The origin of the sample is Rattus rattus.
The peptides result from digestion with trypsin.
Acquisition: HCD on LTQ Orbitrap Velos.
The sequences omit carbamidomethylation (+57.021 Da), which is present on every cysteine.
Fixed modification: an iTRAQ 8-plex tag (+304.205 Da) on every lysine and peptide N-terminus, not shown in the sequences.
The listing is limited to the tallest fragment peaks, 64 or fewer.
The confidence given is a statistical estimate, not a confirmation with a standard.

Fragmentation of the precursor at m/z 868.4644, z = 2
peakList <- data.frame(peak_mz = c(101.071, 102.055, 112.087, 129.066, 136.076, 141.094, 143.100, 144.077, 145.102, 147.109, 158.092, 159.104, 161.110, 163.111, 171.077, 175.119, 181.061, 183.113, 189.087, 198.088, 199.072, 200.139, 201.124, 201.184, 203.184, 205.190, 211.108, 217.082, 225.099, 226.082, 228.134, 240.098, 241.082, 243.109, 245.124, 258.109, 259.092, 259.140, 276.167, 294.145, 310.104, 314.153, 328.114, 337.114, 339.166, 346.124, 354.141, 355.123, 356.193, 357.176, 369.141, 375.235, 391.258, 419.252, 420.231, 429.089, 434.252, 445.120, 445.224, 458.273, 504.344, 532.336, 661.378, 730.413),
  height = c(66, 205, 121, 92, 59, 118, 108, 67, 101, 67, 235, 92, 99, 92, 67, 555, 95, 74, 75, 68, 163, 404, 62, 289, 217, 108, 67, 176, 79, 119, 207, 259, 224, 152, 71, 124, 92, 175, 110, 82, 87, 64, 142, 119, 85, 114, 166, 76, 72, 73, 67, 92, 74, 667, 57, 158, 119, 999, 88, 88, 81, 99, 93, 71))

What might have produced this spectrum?
NIESEEQNLVTR [very likely]

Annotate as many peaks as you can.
{"immonium Q": 101.07, "immonium E": 102.06, "immonium R-NH3": 112.09, "y1-NH3": 158.09, "y1": 175.12, "y2-NH3": 259.14, "y2": 276.17, "int. ESE-H2O": 328.11, "int. ESE": 346.12, "int. QNL": 356.19, "y3": 375.24, "a1": 391.26, "b1": 419.25, "a2": 504.34, "b2": 532.34, "b3": 661.38, "y6": 730.41}

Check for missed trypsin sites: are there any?
None were missed.